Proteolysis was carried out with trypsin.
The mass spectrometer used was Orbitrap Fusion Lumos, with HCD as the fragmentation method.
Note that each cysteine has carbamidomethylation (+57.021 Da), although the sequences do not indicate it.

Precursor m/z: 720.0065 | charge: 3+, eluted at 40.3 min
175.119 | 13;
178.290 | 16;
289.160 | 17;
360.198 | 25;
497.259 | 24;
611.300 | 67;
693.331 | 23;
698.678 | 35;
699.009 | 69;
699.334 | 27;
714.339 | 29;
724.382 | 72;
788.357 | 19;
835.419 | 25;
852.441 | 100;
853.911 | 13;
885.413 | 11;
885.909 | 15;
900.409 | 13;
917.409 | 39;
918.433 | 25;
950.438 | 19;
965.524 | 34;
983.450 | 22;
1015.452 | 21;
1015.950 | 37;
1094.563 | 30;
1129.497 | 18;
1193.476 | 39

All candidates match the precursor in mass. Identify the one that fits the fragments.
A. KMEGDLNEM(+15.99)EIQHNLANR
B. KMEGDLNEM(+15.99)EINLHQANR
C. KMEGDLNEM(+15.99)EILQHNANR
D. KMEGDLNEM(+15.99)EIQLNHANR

KMEGDLNEM(+15.99)EIQLNHANR, labeled D. A count of matched b and y ions gives 12 for A, 11 for B, 12 for C and 14 for D.

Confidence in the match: 98%
Peak annotations: y1 +R = 175.119, y2 +N = 289.160, y3 +A = 360.198, y4 +H = 497.259, y5 +N = 611.300, y6 +L = 724.382, y7 +Q = 852.441, y8 +I = 965.524, y9 +E = 1094.563, y15^2+ = 885.413, y17^2+ +ME = 1015.452, b7 = 788.357, b8 +E = 917.409, b10 +M(+15.99)E = 1193.476, y7-NH3 = 835.419, b17-H2O^2+ = 983.450, y15^2+ iso1 = 885.909, y17^2+ iso1 = 1015.950